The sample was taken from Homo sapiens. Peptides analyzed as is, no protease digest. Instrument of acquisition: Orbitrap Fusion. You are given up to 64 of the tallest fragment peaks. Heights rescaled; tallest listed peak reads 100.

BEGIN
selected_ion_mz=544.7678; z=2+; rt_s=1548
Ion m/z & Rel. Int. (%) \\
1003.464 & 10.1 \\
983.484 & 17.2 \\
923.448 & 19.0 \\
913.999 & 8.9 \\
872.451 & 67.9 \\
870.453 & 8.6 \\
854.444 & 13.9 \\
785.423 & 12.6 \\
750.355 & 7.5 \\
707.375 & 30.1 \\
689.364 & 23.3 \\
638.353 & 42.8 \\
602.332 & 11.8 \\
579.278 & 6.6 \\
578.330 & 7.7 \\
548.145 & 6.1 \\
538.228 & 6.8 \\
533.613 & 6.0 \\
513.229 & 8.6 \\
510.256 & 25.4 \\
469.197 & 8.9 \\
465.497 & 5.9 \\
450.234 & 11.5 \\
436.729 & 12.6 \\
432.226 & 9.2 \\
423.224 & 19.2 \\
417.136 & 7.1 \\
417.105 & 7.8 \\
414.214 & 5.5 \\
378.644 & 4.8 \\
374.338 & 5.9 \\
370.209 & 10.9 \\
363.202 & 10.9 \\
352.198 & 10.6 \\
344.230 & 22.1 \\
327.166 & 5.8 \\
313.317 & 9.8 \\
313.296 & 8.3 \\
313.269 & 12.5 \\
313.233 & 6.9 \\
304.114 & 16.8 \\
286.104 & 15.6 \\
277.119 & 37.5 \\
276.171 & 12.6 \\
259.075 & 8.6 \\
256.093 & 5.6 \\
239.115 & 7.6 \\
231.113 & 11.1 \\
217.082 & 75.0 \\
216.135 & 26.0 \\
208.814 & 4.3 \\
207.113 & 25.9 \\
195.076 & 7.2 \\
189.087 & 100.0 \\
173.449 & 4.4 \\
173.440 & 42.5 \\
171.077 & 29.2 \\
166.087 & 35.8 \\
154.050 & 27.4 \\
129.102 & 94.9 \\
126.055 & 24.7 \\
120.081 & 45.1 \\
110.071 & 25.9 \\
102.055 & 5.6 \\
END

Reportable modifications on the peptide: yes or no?
None to report.

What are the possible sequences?
SESFKSKEF
Conf.: confident, 99%

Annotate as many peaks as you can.
166.087 [y1+] | 423.224 [y3+] | 510.256 [y4+] | 638.353 [y5+] | 785.423 [y6+] | 872.451 [y7+] | 436.729 [y7++] | 217.082 [b2+] | 304.114 [b3+] | 579.278 [b5+] | 923.448 [b8+] | 277.119 [y2-H2O+] | 854.444 [y7-H2O+] | 983.484 [y8-H2O+] | 286.104 [b3-H2O+] | 189.087 [a2+] | 216.135 [internal KS] | 276.171 [internal FK] | 344.230 [internal KSK] | 363.202 [internal SFK] | 450.234 [internal SFKS] | 102.055 [immonium E] | 120.081 [immonium F]

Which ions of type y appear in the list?
y1, y3, y4, y5, y6 and y7.

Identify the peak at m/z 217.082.
For m/z 217.082, the assignment is b2+: the first 2 residues (SE), charge 1+.

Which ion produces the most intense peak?
The annotation at m/z 189.087 is a2+, which stands for the first 2 residues (SE), charge 1+, minus CO.

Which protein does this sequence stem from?
FACT complex subunit SSRP1 (SSRP1, Q08945), residues 657 to 665.